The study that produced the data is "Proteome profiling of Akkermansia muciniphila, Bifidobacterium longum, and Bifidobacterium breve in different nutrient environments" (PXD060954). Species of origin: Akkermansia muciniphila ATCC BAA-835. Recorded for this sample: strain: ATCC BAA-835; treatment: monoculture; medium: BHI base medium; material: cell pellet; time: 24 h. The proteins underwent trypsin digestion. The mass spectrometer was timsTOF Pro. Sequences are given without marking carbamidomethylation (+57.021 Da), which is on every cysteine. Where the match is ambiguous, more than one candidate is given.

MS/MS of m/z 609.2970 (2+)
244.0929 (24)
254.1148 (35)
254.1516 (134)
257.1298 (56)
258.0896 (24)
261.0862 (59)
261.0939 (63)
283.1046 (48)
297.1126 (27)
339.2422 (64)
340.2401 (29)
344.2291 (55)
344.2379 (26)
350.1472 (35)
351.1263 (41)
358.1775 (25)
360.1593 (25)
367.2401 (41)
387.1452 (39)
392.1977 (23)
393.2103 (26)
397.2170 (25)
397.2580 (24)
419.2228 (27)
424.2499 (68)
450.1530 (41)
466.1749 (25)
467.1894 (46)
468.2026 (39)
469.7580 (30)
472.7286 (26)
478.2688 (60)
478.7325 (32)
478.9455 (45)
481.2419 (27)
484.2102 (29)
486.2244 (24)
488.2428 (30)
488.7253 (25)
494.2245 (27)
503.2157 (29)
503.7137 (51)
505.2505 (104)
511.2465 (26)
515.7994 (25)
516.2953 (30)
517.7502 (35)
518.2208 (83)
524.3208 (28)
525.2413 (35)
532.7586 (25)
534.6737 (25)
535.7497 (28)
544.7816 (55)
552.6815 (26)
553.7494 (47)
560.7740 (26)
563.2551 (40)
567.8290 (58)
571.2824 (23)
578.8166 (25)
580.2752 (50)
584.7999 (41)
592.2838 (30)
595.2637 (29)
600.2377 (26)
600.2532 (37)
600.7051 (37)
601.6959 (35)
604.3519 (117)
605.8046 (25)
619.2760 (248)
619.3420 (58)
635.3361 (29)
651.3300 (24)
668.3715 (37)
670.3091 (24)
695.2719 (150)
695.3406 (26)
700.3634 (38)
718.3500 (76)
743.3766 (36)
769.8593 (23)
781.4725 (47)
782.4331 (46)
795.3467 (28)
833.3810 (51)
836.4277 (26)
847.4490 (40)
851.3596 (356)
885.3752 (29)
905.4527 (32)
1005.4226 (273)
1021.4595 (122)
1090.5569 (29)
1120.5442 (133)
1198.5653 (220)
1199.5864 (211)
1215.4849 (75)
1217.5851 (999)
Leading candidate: PVGLGVSCSADR - 0.98
Elemental formula: C49H84N16O18S
Calculated mass: 1216.5870 Da
Cleavages seen: 6 of 11
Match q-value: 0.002
Source protein: Fumarate hydratase class I (Amuc_2144, B2UPS4)
Location: 311-322
Cleavage: one end was not made by the enzyme
Residues whose order the peaks leave open: S7-R12
Fragment matches:
- y8, 851.3596
- y6, 695.2719
- b3, 254.1516
- y11, 1120.5442
- y10, 1021.4595
- b5, 424.2499
- b4, 367.2401
- y10 2+, 511.2465
- y11 2+, 560.7740